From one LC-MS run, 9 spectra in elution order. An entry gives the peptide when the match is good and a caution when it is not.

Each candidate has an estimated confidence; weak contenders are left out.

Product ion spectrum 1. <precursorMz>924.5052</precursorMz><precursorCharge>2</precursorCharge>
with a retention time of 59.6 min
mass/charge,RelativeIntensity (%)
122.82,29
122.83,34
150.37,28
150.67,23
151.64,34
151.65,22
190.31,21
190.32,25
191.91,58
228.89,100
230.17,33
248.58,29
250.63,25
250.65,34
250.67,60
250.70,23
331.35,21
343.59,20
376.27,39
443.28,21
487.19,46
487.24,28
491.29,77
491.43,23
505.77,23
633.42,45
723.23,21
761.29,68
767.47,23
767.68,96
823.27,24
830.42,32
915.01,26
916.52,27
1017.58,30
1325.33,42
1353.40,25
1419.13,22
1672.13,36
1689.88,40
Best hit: [TMT6plex]-NVTGNDTPADSAVK[TMT6plex] selected as M+1, probability 80%
Interpreted peaks:
| m/z | ion |
|---|---|
| 376.27 | y1 |
| 633.42 | y4 |
| 916.52 | y7 |
| 1017.58 | y8 |
| 443.28 | b2 |
| 830.42 | b6 |
| 915.01 | precursor-H2O++ |
| 230.17 | whole tag |

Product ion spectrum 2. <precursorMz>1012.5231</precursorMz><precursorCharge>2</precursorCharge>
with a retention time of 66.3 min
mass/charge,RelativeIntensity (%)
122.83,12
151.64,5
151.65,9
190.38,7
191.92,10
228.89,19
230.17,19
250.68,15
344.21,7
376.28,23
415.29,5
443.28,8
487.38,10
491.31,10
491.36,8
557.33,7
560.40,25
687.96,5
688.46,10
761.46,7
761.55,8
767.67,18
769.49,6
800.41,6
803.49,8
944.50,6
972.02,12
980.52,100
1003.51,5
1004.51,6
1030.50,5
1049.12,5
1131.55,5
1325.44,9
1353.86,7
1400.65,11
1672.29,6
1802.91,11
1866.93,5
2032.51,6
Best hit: [TMT6plex]-NVNENTETM[Oxidation]ADALK[TMT6plex], probability 99%
Interpreted peaks:
| m/z | ion |
|---|---|
| 376.28 | y1 |
| 560.40 | y3 |
| 344.21 | b1 |
| 443.28 | b2 |
| 557.33 | b3 |
| 800.41 | b5 |
| 1030.50 | b7 |
| 1131.55 | b8 |
| 1400.65 | b11-CH4SO |
| 415.29 | a2 |
| 980.52 | precursor-CH4SO++ |
| 1003.51 | precursor-H2O++ |
| 230.17 | whole tag |

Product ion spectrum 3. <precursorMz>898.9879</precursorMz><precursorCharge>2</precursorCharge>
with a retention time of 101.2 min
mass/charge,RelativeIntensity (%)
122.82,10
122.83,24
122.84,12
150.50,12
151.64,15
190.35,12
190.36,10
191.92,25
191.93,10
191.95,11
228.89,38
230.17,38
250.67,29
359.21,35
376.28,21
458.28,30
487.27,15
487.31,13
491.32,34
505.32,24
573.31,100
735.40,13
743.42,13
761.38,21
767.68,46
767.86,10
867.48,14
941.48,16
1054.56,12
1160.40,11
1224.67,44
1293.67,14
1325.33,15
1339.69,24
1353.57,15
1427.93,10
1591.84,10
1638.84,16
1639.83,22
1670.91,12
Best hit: [TMT6plex]-EVN[Deamidated]GIITGYDEK[TMT6plex], probability 99%
Interpreted peaks:
| m/z | ion |
|---|---|
| 376.28 | y1 |
| 505.32 | y2 |
| 941.48 | y6 |
| 1054.56 | y7 |
| 1224.67 | y9 |
| 1339.69 | y10 |
| 359.21 | b1 |
| 458.28 | b2 |
| 573.31 | b3 |
| 743.42 | b5 |
| 487.31 | y2-H2O |
| 230.17 | whole tag |

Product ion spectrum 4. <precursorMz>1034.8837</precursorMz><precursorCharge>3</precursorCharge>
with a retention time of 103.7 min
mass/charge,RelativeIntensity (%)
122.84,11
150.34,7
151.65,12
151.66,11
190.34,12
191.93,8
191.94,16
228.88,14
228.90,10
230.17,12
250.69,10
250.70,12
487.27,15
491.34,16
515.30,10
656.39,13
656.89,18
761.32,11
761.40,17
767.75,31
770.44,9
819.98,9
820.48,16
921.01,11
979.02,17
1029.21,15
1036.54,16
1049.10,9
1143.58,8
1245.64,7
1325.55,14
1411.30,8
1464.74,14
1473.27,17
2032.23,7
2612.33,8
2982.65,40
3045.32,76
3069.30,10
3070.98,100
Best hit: [TMT6plex]-GVEVPK[TMT6plex]Q[Deamidated]DVEVSDDDVNAELEK[TMT6plex], probability 35%
Interpreted peaks:
| m/z | ion |
|---|---|
| 656.89 | b8++ |
| 820.48 | b11++ |
| 979.02 | b14++ |
| 1036.54 | b15++ |
| 1029.21 | precursor-NH3+++ |

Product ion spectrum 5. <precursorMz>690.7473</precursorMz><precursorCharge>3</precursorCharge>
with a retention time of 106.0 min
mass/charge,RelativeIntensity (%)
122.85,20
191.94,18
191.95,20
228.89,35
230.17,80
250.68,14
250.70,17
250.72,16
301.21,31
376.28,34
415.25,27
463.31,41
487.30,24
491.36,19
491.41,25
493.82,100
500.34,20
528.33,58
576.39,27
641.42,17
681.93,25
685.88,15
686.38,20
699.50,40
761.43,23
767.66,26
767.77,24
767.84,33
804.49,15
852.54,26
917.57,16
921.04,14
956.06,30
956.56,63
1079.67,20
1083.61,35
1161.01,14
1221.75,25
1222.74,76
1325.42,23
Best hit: [TMT6plex]-GAAVIQQADMRPLLK[TMT6plex] selected as M+1, probability 60%
Interpreted peaks:
| m/z | ion |
|---|---|
| 376.28 | y1 |
| 699.50 | y4 |
| 493.82 | y6++ |
| 528.33 | b4 |
| 641.42 | b5 |
| 1083.61 | b9 |
| 685.88 | b11++ |
| 500.34 | a4 |
| 230.17 | whole tag |
| 686.38 | b11++ isotope |

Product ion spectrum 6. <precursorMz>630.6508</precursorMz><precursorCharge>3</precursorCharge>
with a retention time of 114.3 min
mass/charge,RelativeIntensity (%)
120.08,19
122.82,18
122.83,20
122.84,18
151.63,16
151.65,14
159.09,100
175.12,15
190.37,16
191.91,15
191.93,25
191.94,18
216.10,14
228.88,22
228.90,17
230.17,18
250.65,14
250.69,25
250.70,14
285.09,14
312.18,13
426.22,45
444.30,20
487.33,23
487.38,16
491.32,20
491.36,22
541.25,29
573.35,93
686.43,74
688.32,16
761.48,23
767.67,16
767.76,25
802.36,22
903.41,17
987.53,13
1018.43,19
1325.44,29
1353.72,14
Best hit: [TMT6plex]-TLEIWDTNFN[Deamidated]NHR, probability 98%
Interpreted peaks:
| m/z | ion |
|---|---|
| 175.12 | y1 |
| 312.18 | y2 |
| 426.22 | y3 |
| 541.25 | y4 |
| 688.32 | y5 |
| 802.36 | y6 |
| 903.41 | y7 |
| 1018.43 | y8 |
| 444.30 | b2 |
| 573.35 | b3 |
| 686.43 | b4 |
| 987.53 | b6 |
| 216.10 | internal-TN |
| 120.08 | immonium F |
| 159.09 | immonium W |
| 230.17 | whole tag |

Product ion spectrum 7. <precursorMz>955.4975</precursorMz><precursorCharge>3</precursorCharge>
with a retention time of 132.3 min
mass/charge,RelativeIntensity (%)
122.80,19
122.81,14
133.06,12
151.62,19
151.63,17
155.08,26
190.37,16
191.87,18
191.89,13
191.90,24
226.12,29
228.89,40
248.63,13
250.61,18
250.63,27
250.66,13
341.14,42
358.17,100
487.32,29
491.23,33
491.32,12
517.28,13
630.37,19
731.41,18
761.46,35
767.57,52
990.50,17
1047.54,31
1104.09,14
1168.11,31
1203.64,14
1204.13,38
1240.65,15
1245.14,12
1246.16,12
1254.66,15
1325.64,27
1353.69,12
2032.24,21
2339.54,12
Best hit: [TMT6plex]-SAEITSGDLDQFK[TMT6plex]QDLQATPGAN, probability 90%
Interpreted peaks:
| m/z | ion |
|---|---|
| 133.06 | y1 |
| 358.17 | y4 |
| 517.28 | b3 |
| 630.37 | b4 |
| 731.41 | b5 |
| 990.50 | b8 |
| 1047.54 | b15++ |
| 1104.09 | b16++ |
| 1168.11 | b17++ |
| 1203.64 | b18++ |
| 341.14 | y4-NH3 |
| 1245.14 | b19-H2O++ |
| 226.12 | internal-PGA |
| 1204.13 | b18++ isotope |

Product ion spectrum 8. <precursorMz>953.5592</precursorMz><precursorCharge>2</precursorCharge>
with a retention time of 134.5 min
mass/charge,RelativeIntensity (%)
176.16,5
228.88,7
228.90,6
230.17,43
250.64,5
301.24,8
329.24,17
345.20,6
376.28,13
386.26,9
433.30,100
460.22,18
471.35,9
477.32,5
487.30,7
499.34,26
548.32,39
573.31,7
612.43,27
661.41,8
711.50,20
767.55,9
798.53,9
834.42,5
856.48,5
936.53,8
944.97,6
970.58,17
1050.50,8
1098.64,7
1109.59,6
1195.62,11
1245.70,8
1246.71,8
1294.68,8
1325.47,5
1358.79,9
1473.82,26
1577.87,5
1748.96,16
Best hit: [TMT6plex]-VGLIVSGDQFIN[Deamidated]GK[TMT6plex], probability 99%
Interpreted peaks:
| m/z | ion |
|---|---|
| 376.28 | y1 |
| 433.30 | y2 |
| 548.32 | y3 |
| 661.41 | y4 |
| 936.53 | y6 |
| 1195.62 | y9 |
| 1294.68 | y10 |
| 1577.87 | y13 |
| 329.24 | b1 |
| 386.26 | b2 |
| 499.34 | b3 |
| 612.43 | b4 |
| 711.50 | b5 |
| 798.53 | b6 |
| 970.58 | b8 |
| 1098.64 | b9 |
| 1245.70 | b10 |
| 1358.79 | b11 |
| 1473.82 | b12 |
| 301.24 | a1 |
| 471.35 | a3 |
| 230.17 | whole tag |
| 1246.71 | b10 isotope |

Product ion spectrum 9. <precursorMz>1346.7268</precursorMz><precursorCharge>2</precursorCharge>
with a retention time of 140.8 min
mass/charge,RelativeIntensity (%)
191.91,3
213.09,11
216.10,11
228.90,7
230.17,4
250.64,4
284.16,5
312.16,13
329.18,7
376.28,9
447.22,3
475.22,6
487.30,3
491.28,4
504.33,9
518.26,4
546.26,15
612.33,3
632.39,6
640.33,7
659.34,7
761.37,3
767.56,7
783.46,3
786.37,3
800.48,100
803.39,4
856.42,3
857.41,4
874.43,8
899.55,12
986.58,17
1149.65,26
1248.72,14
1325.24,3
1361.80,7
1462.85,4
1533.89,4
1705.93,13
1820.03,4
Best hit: TNLPDVYAIGDATLVYSVPAQQK[TMT6plex], probability 99%
Interpreted peaks:
| m/z | ion |
|---|---|
| 376.28 | y1 |
| 504.33 | y2 |
| 632.39 | y3 |
| 800.48 | y5 |
| 899.55 | y6 |
| 986.58 | y7 |
| 1149.65 | y8 |
| 1248.72 | y9 |
| 1361.80 | y10 |
| 1462.85 | y11 |
| 1533.89 | y12 |
| 1705.93 | y14 |
| 216.10 | b2 |
| 329.18 | b3 |
| 640.33 | b6 |
| 803.39 | b7 |
| 874.43 | b8 |
| 783.46 | y5-NH3 |
| 312.16 | b3-NH3 |
| 786.37 | b7-NH3 |
| 856.42 | b8-H2O |
| 857.41 | b8-NH3 |
| 612.33 | a6 |
| 213.09 | internal-PD |
| 284.16 | internal-SVP |
| 447.22 | internal-YSVP |
| 475.22 | internal-PDVY |
| 546.26 | internal-PDVYA |
| 659.34 | internal-PDVYAI |
| 230.17 | whole tag |

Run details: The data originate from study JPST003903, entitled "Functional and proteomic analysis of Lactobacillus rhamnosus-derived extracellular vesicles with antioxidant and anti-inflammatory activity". The biological source of the sample is Lacticaseibacillus rhamnosus. Vesicles lysed in 8 M urea, reduced with DTT, alkylated with iodoacetamide, trypsin digested, C18 desalted, TMT 6-plex labelled and pooled; nano-LC on PepMap C18 50 cm, 180 min gradient, Orbitrap Exploris 480. Experimental condition: strain: BS-Pro-8 (KCTC 15876BP); material: bacterial vesicles (extracellular vesicles and cell-derived vesicles, pooled); method: TMT 6-plex, nano-LC C18, Orbitrap Exploris 480; tmt channels: extracellular vesicles and cell-derived vesicles. The sample was digested using trypsin. These are HCD spectra.